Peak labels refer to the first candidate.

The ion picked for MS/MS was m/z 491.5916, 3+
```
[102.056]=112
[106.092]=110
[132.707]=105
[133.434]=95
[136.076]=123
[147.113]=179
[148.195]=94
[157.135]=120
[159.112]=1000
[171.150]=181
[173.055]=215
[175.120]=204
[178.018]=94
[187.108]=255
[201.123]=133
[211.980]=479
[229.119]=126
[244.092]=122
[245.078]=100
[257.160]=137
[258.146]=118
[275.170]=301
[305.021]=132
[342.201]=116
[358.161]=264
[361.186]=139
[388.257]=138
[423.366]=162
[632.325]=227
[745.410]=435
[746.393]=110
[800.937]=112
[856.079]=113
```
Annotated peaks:
mz,ion
102.056,immonium E
147.113,y1
159.112,a2
173.055,DG internal
187.108,b2
201.123,LD-CO internal
229.119,LD internal
244.092,DGA internal
245.078,DE internal
257.160,y2-H2O
258.146,y2-NH3
275.170,y2
342.201,ILD internal
358.161,LDE internal
388.257,y3
632.325,y5
745.410,y6
Ranked matches:
#1 SVDGANAILDELQK 0.90
Formula: C62H105N17O24; Theoretical neutral mass: 1471.7518 Da; Bond coverage: 6 of 13; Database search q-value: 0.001; Organism: Bacillus subtilis; Measured neutral mass: 1471.753 Da

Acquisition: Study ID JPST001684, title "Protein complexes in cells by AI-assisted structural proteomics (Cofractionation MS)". The sample under study is from Bacillus subtilis subsp. subtilis str. 168. Experimental condition: strain: 168. Enzyme: trypsin. Instrument used: Q Exactive.